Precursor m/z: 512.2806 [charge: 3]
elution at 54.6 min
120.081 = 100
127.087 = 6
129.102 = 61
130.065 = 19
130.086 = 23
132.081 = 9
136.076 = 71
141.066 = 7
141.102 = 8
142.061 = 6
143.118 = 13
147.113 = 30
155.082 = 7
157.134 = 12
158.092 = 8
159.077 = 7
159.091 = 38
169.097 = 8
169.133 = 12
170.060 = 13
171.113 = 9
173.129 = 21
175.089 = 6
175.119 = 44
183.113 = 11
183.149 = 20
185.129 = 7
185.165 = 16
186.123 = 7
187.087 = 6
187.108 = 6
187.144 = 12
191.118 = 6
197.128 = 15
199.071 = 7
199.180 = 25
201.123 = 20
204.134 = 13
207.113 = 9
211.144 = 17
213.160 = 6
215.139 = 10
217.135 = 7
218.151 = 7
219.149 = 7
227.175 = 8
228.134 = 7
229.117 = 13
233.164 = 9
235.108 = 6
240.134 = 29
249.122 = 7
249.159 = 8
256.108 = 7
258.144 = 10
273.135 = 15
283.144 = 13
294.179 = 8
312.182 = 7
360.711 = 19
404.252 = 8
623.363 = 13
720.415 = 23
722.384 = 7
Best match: GSLLIDTDPPLHTR (strong, 90%)
Mods: none; Calculated monoisotopic mass: 1533.8151 Da; Mass error: +3.2 ppm; Share of listed intensity explained: 16%; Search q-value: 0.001; From protein: Putative Steroid C27-monooxygenase (BN381_60085, R4Z6B3); Position in protein: 90-103; Order not shown by the fragments: G1-L3, L4-D8, P10-T13
Interpreted peaks:
y(1) 175.12
y(5) 623.36
y(5)^2 312.18
y(6) 720.42
y(6)^2 360.71
b(3) 258.14
y(1)-NH3 158.09
b(3)-H2O 240.13

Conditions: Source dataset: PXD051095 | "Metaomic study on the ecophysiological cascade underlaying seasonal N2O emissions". The sample: organism: wastewater treatment plant microbial community; extract: total protein, tryptic peptides. enzyme=trypsin. Mass spectrometer Q Exactive Plus, fragmentation HCD.